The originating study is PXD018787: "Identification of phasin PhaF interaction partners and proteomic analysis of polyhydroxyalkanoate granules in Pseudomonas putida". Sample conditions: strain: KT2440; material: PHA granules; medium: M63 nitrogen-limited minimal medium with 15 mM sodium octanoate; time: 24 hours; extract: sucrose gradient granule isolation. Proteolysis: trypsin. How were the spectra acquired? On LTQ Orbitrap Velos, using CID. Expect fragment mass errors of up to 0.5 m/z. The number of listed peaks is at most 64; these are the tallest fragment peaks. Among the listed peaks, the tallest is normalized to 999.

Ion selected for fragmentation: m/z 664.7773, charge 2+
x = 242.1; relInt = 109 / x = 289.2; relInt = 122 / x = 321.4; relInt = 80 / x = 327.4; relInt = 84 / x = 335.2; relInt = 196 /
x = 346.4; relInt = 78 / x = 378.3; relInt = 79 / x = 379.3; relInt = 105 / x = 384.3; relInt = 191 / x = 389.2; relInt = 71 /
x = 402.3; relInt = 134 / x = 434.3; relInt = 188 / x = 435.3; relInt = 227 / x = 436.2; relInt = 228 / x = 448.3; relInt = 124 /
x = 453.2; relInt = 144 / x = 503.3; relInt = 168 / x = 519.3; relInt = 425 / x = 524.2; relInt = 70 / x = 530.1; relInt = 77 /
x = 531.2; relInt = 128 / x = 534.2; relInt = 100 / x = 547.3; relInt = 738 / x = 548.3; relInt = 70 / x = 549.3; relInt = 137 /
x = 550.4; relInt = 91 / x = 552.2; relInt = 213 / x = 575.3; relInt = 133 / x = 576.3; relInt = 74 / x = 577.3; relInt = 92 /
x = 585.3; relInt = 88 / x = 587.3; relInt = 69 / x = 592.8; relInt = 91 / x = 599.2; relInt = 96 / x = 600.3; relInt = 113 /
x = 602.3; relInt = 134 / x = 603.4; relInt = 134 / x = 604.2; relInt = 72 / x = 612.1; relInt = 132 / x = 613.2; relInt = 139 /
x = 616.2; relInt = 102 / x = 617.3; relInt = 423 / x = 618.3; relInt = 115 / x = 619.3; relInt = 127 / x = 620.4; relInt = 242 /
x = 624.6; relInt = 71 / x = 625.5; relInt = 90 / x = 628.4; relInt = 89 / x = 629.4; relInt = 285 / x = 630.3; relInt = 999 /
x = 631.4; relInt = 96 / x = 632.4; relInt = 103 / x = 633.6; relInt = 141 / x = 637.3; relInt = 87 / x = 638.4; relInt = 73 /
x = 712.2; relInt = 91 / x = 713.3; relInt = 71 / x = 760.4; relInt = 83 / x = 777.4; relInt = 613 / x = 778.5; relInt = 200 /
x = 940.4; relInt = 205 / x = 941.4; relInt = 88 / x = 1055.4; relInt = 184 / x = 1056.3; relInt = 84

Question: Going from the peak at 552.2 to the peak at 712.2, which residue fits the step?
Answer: It works out to 160.0, which fits cysteine (C) with carbamidomethylation (residue mass 160.0).

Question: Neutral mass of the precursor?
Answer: Using (m/z − 1.00728) × 2, the mass is 1327.540 Da.

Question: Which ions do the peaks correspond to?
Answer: 289.2 y2 +NR, 402.3 y3 +L, 503.3 y4 +T, 617.3 y5 +N, 777.4 y6 +C(cam), 940.4 y7 +Y, 1055.4 y8 +D, 592.8 y9²⁺ +E, 552.2 b5, 712.2 b6 +C(cam), 384.3 y3-H2O, 600.3 y5-NH3, 760.4 y6-NH3, 519.3 y8-H2O²⁺, 534.2 b5-H2O, 524.2 a5, 618.3 y5 isotope, 778.5 y6 isotope, 941.4 y7 isotope, 1056.3 y8 isotope

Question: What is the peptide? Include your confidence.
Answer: SGEDYC(cam)NTLNR, 99%